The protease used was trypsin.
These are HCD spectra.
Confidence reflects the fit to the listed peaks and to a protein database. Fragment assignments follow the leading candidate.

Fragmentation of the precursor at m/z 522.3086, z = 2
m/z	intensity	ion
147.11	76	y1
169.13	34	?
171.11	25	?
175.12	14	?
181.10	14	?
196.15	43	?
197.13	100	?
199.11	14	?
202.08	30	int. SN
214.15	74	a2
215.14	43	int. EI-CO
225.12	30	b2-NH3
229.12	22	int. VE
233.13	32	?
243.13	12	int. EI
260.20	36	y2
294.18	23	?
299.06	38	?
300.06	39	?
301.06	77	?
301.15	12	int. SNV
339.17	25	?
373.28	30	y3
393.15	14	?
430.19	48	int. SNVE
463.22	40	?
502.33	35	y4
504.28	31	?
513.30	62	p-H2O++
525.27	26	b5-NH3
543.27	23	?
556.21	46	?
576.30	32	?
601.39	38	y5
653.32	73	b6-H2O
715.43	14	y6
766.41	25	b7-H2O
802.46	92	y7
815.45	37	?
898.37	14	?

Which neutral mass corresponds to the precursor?
1042.603 Da, obtained as 2 × (m/z − 1.00728).

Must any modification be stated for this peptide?
No, there is none to report.

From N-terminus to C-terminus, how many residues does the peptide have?
9 residues in total.

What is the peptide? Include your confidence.
QISNVEILK
Certainty: 99%

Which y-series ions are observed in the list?
y1, y2, y3, y4, y5, y6 and y7.

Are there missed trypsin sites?
No missed cleavages.

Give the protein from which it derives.
Acyl-CoA desaturase (Bd3068, Q6MIT0, Bdellovibrio bacteriovorus), residues 269 to 277.

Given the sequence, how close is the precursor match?
Referenced to the computed m/z of 522.3084, the error is +0.4 ppm.